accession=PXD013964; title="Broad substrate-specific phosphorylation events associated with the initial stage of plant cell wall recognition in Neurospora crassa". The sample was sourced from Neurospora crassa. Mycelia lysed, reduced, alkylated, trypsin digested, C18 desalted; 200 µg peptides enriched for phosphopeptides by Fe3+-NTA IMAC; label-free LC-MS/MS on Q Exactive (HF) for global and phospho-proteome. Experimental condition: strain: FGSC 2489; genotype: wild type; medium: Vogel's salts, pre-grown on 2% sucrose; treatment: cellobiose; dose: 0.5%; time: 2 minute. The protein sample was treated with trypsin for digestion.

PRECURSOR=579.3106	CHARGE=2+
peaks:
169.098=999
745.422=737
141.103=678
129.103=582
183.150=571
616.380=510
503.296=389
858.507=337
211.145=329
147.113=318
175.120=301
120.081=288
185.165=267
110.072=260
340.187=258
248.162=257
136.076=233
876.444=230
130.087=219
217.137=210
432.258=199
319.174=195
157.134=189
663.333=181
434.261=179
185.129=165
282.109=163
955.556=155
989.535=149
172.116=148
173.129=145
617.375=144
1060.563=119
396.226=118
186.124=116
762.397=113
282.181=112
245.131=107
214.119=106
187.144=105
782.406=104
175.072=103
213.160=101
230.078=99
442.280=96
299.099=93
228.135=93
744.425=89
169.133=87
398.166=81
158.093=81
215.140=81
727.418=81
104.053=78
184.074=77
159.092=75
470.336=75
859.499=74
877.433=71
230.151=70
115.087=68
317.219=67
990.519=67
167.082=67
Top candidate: DSPLELAIGSR
Conf.: very high, 99%
Modifications: none
Molecular formula: C49H84N14O18
Error: -1.9 ppm
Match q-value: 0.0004
From protein: Dolichyl-phosphate-mannose--protein mannosyltransferase (NCU01648, Q1K4Z4)
Protein positions: 341-351
Taxon: Neurospora crassa
Precursor neutral mass: 1156.607 Da
Marked peaks:
745.42,y7
616.38,y6
503.30,y5
858.51,y8
175.12,y1
340.19,int PLE
432.26,y4
319.17,y3
282.11,b3-H2O
955.56,y9
175.07,a2
158.09,y1-NH3
727.42,y7-H2O